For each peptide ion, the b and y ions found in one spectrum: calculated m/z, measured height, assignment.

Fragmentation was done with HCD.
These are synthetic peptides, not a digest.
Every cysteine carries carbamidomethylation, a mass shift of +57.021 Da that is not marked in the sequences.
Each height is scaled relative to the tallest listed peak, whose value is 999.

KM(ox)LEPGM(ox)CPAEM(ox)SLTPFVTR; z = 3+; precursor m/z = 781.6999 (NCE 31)
175.119 157 y1
195.114 57 b3^2
276.167 200 y2
310.182 246 y5^2
360.706 43 y6^2
375.235 111 y3
389.222 74 b3
410.191 59 b7^2
490.206 68 b8^2
518.264 577 b4
619.356 999 y5
638.772 58 b11^2
672.339 117 b6
682.848 190 y12^2
720.404 681 y6
762.863 87 y13^2
819.374 207 b7
833.488 298 y7
913.418 65 y16^2
920.520 439 y8
979.405 146 b8
1067.555 197 y9
1196.598 82 y10

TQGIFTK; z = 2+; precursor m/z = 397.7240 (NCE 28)
147.113 305 y1
230.114 297 b2
248.160 231 y2
347.200 54 y6^2
395.229 236 y3
508.313 42 y4
565.334 999 y5
693.393 122 y6

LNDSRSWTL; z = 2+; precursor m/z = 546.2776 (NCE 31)
132.102 301 y1
228.134 282 b2
233.150 443 y2
343.161 70 b3
430.206 42 b7^2
480.730 42 b8^2
489.736 7 y8^2
506.261 6 y4
586.294 67 b5
662.362 52 y5
673.326 97 b6
749.394 421 y6
859.406 414 b7
864.421 999 y7
960.453 234 b8
978.464 744 y8

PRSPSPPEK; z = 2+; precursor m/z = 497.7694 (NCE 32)
147.113 999 y1
311.669 209 b6^2
360.195 114 b7^2
373.208 197 y3
424.717 110 b8^2
449.243 104 y8^2
470.261 276 y4
525.278 548 b5
848.426 508 b8

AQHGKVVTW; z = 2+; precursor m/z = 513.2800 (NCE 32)
200.103 256 b2
205.097 847 y1
306.145 999 y2
311.177 44 b6^2
337.162 267 b3
394.183 93 b4
411.235 65 b8^2
413.732 734 y7^2
477.761 22 y8^2
522.278 138 b5
621.347 293 b6
632.377 90 y5
689.398 252 y6
720.415 341 b7
821.463 160 b8
826.457 386 y7

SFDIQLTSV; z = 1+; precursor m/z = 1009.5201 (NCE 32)
118.086 4 y1
205.118 45 y2
235.108 135 b2
306.166 29 y3
350.135 999 b3
419.250 11 y4
463.219 252 b4
547.309 30 y5
591.277 172 b5
704.361 97 b6
805.409 24 b7
892.441 4 b8

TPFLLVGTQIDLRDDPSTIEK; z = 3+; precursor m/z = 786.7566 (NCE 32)
147.113 257 y1
199.108 403 b2
276.155 281 y2
346.176 713 b3
389.239 132 y3
459.260 434 b4
490.287 74 y4
572.344 261 b5
577.319 26 y5
587.309 321 y10^2
644.823 15 y11^2
671.413 71 b6
674.372 999 y6
701.365 50 y12^2
765.394 69 y13^2
789.399 75 y7
815.918 124 y14^2
842.949 20 b15^2
844.429 919 y15^2
893.963 795 y16^2
904.426 32 y8
950.505 690 y17^2
1007.047 311 y18^2
1060.527 19 y9
1080.581 180 y19^2
1173.611 102 y10
1288.638 60 y11
1401.722 35 y12
1529.781 20 y13
1687.850 52 y15

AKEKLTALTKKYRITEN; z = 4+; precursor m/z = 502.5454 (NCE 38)
133.061 999 y1
200.139 415 b2
229.142 15 b4^2
262.103 17 y2
285.684 84 b5^2
329.182 275 b3
336.208 43 b6^2
363.151 22 y3
371.727 19 b7^2
428.269 28 b8^2
457.277 177 b4
462.251 77 y7^2
511.315 112 b13^3
526.298 152 y8^2
570.361 102 b5
576.822 163 y9^2
603.347 64 y15^3
625.707 96 b16^3
632.336 114 y5
633.364 149 y10^2
646.046 34 y16^3
668.883 179 y11^2
671.409 80 b6
719.407 218 y12^2
742.446 126 b7
766.470 31 b13^2
775.949 150 y13^2
795.400 401 y6
855.530 49 b8
923.495 295 y7
956.578 40 b9
1051.589 80 y8
1152.637 76 y9

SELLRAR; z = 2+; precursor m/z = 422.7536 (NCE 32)
175.119 624 y1
217.082 855 b2
246.156 216 y2
258.174 68 y4^2
314.716 999 y5^2
330.166 173 b3
379.238 188 y6^2
402.257 109 y3
515.341 145 y4
599.351 196 b5
628.425 135 y5
670.388 84 b6

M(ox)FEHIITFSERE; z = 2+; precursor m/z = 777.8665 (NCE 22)
148.060 73 y1
295.111 312 b2
304.162 106 y2
424.154 343 b3
433.204 27 y3
520.236 257 y4
561.213 405 b4
566.293 387 y9^2
630.815 201 y10^2
667.305 260 y5
674.297 687 b5
704.340 376 b11^2
704.349 376 y11^2
768.352 894 y6
787.381 553 b6
881.436 999 y7
888.428 123 b7
994.520 396 y8
1035.497 91 b8
1131.579 369 y9
1251.571 54 b10
1260.622 123 y10